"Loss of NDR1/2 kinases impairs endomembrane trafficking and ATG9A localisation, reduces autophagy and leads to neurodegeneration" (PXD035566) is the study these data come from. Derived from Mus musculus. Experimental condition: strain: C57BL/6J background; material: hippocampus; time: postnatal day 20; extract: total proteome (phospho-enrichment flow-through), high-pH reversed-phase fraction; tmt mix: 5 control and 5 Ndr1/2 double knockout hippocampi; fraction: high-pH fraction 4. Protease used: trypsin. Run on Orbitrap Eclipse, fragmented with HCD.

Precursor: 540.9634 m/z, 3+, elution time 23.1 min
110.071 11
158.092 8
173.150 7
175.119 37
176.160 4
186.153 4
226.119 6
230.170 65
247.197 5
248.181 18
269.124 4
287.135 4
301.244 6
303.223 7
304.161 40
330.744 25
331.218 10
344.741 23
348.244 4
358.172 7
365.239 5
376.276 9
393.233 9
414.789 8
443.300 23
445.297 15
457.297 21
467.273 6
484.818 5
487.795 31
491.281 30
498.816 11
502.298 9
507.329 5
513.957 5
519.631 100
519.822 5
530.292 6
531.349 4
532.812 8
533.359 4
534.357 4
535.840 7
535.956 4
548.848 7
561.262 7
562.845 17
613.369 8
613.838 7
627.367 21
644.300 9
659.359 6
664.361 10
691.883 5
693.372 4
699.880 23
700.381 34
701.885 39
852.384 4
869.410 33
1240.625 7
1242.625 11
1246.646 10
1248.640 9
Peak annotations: p-CH4SO+++ 519.631; intact tag 230.170; y2+ 304.161; y1+ 175.119; y7-CH4SO+ 869.410; b2++ 344.741; b4++ 457.297; b1+ 331.218; y5-CH4SO+ 644.300; y1-NH3+ 158.092; a1+ 303.223; y4+ 561.262; b7++ 659.359; y2-NH3+ 287.135
Putative peptide: (tmt)-TK(tmt)PQM(ox)QEER 99%
Modifications: a TMT 6/10/11-plex tag on the N-terminus, a TMT 6/10/11-plex tag on K2 and oxidation on M5
Chemical formula: C62[13C]8H119N17[15N]2O22S
Error: -1.4 ppm
Matched intensity: 41%
Taxon: Mus musculus